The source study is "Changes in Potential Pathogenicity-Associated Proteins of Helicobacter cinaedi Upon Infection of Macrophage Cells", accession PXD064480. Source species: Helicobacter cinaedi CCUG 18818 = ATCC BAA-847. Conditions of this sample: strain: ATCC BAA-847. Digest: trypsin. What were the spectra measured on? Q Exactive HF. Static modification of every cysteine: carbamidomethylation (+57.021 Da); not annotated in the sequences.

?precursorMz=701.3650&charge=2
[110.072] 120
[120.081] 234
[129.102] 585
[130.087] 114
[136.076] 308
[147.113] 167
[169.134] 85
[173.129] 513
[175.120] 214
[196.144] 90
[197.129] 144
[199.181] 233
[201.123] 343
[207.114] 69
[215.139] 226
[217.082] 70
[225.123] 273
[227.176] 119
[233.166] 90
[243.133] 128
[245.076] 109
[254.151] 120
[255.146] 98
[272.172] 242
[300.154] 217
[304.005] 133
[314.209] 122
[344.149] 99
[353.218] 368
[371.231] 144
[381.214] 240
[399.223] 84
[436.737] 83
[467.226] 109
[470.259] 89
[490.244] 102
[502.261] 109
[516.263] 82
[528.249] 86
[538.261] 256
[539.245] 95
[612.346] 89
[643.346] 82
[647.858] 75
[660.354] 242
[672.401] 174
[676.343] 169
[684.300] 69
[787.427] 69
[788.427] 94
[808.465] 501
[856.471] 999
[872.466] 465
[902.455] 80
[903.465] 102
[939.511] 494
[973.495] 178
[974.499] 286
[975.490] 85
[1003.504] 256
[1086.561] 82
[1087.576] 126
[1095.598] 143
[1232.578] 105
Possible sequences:
- ELGVM[Oxidation]PVGLSMPR | 0.98
Modifications: oxidation on M5
Elemental formula: C60H104N16O18S2
Calculated monoisotopic mass: 1400.7156 Da
Precursor mass error: -0.1 ppm
Bond coverage: 8 of 12
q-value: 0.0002
Observed mass: 1400.715 Da
Residues the ladder does not order: E1-L2, P6-V7, G8-L9, S10-M11
Labelled peaks: 175.120 [y1] | 215.139 [a2] | 225.123 [b2-H2O] | 243.133 [b2] | 254.151 [int PVG] | 255.146 [y2-NH3] | 272.172 [y2] | 300.154 [b3] | 371.231 [a4] | 381.214 [b4-H2O] | 399.223 [b4] | 470.259 [y9-CH4SO^2+] | 490.244 [y4] | 502.261 [y9^2+] | 528.249 [b5-H2O] | 660.354 [y6] | 856.471 [y8] | 939.511 [y9-CH4SO] | 1003.504 [y9] | 1095.598 [y11-CH4SO]